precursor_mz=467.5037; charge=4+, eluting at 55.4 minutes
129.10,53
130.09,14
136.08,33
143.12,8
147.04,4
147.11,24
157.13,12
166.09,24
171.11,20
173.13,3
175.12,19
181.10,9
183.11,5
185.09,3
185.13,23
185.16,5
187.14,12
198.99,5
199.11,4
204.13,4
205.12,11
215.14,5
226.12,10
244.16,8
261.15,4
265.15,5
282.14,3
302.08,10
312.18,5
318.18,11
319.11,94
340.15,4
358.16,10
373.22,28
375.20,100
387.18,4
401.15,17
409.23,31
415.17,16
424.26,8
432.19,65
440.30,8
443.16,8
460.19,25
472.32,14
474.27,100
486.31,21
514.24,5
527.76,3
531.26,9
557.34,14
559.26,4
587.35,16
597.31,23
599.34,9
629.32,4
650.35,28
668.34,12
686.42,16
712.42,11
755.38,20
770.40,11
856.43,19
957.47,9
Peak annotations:
175.12	y1
205.12	y3^2
312.18	y2
409.23	y3
527.76	y10^2
597.31	y5
599.34	b5
668.34	y6
712.42	b6
755.38	y7
856.43	y8
957.47	y9
Putative peptide: LKEEVLTPTTSASTPHR
Posterior probability: 99%
Lower-ranked matches: none in contention
Modifications: none
Elemental formula: C80H135N23O28
Error: +0.5 ppm
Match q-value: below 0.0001
Observed mass: 1865.986 Da
Order taken from the database: L1-V5, S13-T14

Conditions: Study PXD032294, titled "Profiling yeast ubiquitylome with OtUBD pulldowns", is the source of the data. In terms of species, the sample is from Saccharomyces cerevisiae. Conditions of this sample: material: whole cell lysate, affinity pulldown eluate; medium: YPD; time: mid-exponential phase. Digestion of the proteins employed trypsin. Spectra from Q Exactive.